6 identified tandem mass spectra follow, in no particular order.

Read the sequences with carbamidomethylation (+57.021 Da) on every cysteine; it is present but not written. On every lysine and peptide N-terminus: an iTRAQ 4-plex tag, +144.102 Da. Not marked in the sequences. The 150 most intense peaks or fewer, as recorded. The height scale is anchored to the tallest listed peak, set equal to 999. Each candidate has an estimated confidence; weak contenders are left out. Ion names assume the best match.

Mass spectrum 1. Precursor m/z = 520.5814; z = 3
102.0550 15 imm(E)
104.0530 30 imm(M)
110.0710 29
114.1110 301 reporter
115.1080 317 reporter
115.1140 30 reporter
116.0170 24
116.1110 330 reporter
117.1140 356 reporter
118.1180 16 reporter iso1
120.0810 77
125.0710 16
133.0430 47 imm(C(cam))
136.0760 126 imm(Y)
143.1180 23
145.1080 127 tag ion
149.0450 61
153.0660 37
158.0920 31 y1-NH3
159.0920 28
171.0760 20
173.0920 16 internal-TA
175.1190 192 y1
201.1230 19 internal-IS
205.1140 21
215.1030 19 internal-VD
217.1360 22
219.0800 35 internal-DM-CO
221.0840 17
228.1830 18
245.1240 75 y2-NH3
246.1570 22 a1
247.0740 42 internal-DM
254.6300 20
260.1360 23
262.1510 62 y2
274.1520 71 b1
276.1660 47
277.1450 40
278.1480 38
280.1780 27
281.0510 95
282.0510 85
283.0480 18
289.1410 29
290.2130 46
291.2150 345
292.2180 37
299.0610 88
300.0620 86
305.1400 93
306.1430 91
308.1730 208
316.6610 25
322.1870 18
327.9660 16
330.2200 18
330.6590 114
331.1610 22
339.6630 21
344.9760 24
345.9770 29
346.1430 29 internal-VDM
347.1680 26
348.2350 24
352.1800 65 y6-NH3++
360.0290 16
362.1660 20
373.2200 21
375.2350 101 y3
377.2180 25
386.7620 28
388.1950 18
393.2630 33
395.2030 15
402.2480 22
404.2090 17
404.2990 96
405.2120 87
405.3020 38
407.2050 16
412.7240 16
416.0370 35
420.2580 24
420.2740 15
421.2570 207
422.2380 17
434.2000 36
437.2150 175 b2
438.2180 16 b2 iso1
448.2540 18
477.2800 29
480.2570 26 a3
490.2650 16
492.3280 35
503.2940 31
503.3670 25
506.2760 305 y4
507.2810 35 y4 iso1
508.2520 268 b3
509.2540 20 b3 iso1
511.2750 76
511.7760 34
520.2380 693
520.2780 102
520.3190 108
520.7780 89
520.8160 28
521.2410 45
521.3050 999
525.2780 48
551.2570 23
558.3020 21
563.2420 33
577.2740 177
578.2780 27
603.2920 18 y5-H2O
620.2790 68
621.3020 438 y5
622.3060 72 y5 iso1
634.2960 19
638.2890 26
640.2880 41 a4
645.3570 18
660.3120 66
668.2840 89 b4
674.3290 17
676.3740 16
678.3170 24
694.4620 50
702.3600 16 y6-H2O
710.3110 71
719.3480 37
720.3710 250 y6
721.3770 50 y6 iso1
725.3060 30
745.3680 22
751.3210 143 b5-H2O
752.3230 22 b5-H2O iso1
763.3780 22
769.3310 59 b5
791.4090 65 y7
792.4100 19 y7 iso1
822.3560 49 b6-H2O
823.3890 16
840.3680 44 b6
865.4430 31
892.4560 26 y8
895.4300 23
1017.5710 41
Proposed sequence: EYACTAVDMISR
Estimated confidence: 99%

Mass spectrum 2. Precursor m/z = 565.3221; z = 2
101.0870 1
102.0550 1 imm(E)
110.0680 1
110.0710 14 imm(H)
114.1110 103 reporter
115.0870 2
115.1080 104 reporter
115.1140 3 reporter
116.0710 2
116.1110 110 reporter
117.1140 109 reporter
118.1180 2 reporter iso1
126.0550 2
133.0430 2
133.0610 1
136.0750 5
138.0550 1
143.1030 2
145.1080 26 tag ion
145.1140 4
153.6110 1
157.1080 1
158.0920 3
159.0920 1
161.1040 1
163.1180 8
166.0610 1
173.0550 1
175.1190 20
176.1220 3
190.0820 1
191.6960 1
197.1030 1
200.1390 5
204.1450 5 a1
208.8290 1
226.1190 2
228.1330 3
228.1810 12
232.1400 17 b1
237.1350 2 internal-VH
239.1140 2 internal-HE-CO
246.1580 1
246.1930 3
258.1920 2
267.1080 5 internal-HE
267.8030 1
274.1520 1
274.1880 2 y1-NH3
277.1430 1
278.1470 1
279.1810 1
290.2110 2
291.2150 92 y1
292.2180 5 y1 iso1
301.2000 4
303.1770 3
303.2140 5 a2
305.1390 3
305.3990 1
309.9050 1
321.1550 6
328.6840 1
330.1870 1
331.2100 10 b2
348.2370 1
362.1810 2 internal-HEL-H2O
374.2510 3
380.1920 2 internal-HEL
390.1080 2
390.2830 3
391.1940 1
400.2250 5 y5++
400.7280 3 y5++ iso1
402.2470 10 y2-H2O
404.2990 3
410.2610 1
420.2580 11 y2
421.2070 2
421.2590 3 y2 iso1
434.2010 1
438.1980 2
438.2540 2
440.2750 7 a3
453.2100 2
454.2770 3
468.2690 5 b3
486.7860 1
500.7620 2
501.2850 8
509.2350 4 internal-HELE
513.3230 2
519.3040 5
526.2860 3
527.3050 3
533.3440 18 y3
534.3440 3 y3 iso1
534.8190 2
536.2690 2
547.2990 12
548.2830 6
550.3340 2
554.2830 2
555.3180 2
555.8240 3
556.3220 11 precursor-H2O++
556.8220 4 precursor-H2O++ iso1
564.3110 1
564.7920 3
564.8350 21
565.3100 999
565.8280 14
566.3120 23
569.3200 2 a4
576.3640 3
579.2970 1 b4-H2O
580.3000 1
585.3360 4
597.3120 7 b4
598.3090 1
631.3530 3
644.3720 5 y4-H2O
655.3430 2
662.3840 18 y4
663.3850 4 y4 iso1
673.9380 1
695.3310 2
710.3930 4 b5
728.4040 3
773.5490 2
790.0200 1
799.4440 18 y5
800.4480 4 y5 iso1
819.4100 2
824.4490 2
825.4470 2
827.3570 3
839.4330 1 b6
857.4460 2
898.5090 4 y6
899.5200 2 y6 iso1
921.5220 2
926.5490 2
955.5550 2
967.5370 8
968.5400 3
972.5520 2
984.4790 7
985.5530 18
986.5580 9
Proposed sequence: SVHELEK
Estimated confidence: 90%

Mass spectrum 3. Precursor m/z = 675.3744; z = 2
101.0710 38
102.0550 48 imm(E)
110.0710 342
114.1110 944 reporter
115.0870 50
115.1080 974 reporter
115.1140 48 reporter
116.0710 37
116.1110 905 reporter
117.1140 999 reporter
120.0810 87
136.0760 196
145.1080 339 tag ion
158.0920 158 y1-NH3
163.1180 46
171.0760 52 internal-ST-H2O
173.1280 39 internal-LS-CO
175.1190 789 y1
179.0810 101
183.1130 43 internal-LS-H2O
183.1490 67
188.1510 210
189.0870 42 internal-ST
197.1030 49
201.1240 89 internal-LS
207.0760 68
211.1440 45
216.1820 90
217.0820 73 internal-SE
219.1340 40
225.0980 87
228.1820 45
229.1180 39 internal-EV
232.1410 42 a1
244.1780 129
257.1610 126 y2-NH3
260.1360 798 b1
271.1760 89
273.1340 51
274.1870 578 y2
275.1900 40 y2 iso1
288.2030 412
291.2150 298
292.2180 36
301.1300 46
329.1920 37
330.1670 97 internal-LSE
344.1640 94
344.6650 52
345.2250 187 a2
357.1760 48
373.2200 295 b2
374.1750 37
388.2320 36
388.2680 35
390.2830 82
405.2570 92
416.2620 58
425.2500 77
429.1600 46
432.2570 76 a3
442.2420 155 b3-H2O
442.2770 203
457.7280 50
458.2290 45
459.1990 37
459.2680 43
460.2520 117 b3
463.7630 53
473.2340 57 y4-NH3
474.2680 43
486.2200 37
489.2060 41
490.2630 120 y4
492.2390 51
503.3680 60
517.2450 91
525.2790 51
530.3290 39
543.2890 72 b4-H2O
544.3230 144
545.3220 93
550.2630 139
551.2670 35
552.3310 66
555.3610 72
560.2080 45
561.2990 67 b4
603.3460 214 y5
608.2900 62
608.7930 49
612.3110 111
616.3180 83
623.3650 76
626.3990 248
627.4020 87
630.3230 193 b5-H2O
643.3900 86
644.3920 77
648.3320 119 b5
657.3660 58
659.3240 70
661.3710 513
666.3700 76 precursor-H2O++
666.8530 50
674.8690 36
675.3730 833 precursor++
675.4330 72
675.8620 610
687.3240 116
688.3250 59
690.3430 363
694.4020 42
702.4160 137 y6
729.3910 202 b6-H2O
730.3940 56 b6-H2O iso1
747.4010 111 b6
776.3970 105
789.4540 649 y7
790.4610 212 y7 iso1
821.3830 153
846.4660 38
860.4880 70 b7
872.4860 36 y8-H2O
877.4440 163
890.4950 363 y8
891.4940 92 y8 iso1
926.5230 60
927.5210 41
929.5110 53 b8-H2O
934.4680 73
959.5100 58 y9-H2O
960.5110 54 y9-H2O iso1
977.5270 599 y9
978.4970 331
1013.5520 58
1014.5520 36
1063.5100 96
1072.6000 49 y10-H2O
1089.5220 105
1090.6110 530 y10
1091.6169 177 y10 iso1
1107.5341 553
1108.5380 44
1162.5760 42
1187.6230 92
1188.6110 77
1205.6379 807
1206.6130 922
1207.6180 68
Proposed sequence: DLSTSVLSEVR
Estimated confidence: 99%

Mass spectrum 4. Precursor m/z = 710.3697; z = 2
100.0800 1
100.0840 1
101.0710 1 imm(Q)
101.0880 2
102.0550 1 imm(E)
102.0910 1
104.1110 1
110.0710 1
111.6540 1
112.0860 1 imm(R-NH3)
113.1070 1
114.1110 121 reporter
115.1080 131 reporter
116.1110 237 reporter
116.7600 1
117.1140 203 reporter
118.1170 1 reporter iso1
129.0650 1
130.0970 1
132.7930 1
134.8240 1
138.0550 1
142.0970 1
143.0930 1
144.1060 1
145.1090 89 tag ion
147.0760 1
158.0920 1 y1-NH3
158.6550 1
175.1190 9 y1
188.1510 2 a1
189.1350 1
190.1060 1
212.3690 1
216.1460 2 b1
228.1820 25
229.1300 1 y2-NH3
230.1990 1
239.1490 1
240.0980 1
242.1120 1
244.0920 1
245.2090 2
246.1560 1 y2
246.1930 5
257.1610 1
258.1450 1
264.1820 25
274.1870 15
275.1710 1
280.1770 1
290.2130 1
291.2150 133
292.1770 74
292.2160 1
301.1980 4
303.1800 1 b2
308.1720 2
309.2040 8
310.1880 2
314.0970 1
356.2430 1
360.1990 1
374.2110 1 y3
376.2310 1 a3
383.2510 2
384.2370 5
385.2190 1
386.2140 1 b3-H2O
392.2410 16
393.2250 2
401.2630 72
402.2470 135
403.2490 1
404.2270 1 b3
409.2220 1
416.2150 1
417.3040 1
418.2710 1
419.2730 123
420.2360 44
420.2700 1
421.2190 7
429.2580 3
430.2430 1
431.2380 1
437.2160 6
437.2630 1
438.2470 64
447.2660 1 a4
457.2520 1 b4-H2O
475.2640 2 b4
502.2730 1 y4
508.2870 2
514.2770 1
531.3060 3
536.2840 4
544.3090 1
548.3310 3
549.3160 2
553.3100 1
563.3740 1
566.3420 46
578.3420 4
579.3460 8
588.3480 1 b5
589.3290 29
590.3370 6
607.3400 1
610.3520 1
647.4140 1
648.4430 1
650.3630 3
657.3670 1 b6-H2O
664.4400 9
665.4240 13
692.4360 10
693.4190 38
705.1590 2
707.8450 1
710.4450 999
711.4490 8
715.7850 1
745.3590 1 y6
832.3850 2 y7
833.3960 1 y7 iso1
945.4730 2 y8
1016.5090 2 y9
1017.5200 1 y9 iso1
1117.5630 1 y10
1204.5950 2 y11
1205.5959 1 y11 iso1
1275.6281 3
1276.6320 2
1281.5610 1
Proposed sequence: ASTALSNEQQAR
Estimated confidence: 90%

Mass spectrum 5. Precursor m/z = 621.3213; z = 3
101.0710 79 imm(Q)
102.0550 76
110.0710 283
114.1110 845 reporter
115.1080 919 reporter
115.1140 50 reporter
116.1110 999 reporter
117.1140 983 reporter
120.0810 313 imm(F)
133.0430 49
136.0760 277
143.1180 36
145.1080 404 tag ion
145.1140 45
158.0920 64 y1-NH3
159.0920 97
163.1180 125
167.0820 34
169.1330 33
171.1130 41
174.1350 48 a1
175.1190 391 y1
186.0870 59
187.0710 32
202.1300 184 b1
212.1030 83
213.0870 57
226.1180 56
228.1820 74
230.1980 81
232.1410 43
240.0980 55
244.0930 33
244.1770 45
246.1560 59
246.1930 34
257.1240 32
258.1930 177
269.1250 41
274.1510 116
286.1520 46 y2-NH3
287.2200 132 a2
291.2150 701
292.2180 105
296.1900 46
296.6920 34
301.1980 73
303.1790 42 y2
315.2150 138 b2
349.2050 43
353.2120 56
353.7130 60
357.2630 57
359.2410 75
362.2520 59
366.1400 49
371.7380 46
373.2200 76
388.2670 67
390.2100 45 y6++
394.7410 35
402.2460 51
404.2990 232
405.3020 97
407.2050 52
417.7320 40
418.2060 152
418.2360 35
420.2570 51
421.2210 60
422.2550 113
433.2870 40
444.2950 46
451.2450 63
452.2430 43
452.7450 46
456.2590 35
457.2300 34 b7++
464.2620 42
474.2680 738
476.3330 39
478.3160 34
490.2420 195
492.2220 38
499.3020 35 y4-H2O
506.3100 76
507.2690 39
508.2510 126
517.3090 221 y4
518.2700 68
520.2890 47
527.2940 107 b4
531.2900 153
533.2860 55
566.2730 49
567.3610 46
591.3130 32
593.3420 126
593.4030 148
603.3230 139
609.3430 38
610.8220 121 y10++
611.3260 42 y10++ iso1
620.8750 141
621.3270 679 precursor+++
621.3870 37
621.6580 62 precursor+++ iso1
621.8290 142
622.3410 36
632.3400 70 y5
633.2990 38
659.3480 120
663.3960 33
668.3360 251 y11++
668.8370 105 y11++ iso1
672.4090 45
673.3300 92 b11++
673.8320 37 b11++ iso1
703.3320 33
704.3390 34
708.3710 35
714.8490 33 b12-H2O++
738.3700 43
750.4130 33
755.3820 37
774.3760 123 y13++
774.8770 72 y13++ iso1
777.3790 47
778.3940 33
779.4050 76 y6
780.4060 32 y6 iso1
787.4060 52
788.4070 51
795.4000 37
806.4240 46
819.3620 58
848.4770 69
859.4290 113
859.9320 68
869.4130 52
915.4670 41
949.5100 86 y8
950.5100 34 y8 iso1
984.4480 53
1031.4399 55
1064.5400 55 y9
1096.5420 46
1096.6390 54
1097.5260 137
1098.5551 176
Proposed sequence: GIPDDRDGLFDTIQR
Estimated confidence: 99%

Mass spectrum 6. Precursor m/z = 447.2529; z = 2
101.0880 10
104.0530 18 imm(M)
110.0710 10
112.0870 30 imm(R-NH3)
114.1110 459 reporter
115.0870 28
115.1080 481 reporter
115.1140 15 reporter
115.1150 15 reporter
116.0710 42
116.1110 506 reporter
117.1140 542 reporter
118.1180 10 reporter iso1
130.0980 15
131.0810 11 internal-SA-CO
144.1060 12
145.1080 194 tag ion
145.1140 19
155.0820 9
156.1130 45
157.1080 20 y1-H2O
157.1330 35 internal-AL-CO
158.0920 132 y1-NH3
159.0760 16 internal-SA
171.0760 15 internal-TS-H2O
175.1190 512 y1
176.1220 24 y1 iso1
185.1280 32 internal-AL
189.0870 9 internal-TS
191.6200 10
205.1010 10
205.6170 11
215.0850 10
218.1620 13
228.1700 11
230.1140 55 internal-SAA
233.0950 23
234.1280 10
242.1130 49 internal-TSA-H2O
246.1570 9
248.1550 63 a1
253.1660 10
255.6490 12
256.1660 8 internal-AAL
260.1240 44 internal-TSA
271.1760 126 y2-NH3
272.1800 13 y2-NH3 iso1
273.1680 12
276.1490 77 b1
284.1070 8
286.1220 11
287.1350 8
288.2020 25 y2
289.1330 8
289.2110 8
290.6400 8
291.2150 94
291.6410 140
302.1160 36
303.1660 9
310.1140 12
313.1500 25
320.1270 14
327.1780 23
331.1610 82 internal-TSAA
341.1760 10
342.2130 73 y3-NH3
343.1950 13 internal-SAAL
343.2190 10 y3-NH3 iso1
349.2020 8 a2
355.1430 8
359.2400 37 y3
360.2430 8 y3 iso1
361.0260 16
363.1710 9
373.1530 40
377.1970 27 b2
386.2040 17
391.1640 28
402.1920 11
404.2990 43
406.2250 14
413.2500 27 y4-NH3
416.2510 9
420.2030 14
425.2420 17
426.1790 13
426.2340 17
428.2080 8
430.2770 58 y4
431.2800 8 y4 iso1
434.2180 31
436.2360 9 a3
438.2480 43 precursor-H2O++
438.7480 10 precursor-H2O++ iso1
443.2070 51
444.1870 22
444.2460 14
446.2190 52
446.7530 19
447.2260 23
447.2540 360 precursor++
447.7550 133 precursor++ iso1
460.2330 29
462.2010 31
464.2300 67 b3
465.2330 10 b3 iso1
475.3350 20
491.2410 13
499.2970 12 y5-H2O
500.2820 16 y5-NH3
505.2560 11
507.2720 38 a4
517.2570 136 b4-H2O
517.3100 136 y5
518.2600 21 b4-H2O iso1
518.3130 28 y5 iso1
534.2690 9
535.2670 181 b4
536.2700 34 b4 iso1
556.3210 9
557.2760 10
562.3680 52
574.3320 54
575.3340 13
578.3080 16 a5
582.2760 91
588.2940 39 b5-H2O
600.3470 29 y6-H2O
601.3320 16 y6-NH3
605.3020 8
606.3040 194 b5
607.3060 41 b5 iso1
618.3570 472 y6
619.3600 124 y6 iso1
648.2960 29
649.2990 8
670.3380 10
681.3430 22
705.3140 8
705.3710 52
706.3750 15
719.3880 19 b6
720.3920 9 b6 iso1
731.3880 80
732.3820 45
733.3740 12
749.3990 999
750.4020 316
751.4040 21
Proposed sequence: MTSAALR
Estimated confidence: 99%

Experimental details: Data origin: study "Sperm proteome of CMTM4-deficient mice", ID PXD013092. Sample origin: Mus musculus. Sample conditions: material: sperm; itraq mix: Cmtm4 knockout and wild type. The sample was digested using trypsin. Acquisition instrument: Q Exactive.